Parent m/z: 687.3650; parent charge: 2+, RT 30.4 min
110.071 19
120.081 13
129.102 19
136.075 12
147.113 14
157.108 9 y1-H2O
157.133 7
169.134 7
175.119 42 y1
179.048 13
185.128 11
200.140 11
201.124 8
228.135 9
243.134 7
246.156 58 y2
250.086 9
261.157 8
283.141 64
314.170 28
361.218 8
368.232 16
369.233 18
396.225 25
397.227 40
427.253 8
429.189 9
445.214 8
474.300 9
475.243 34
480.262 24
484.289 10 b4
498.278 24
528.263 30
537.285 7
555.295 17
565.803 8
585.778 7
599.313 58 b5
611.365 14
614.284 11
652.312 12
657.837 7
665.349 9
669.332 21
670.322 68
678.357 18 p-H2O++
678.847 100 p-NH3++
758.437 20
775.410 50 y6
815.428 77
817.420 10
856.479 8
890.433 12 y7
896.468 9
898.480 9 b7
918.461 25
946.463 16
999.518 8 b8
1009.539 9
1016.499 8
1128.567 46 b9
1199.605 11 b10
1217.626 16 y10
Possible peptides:
* RVVEDWLTEAR 0.99
Modifications: none | Elemental formula: C60H96N18O19 | Share of listed intensity explained: 34% | Cleavages seen: 7 of 10 | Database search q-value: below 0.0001 | Observed mass: 1372.715 Da

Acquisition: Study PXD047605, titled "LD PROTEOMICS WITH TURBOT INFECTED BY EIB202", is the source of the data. Material from Scophthalmus maximus was analysed. Conditions of this sample: material: liver lipid droplets; time: 48 hours post-injection; treatment: PBS injection (control). Protease: trypsin. Data were collected with HCD fragmentation on Q Exactive HF.